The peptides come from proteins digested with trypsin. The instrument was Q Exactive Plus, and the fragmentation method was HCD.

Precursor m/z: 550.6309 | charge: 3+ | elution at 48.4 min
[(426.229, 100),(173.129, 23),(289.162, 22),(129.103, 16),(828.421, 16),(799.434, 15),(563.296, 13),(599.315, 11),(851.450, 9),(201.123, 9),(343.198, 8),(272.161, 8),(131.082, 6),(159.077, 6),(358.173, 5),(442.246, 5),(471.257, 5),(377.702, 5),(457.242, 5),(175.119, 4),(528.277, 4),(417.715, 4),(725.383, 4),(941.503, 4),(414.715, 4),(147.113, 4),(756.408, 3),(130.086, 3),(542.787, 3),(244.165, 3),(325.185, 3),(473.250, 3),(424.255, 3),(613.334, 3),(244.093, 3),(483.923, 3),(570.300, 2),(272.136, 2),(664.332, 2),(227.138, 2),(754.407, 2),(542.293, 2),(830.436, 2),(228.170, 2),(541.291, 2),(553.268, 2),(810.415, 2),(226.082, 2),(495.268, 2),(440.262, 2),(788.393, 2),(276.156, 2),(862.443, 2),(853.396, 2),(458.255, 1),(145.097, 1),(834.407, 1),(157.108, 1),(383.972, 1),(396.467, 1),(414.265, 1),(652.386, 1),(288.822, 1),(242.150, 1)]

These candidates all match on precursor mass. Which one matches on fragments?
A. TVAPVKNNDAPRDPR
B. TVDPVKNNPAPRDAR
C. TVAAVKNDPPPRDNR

Answer: C
A count of matched b and y ions gives 4 for A, 5 for B and 10 for C.

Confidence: 0.99
Matched peaks: 175.119 -> y1+, 289.162 -> y2+, 377.702 -> y6++, 851.450 -> y7+, 426.229 -> y7++, 725.383 -> y13++, 483.923 -> y13+++, 201.123 -> b2+, 272.161 -> b3+, 343.198 -> b4+, 799.434 -> b8+, 157.108 -> y1-H2O+, 272.136 -> y2-NH3+, 417.715 -> y7-NH3++, 325.185 -> b4-H2O+, 424.255 -> b5-H2O+, 173.129 -> a2+, 244.165 -> a3+, 228.170 -> internal VK, 242.150 -> internal VAA, 358.173 -> internal KND, 457.242 -> internal VKND, 563.296 -> internal PPPRD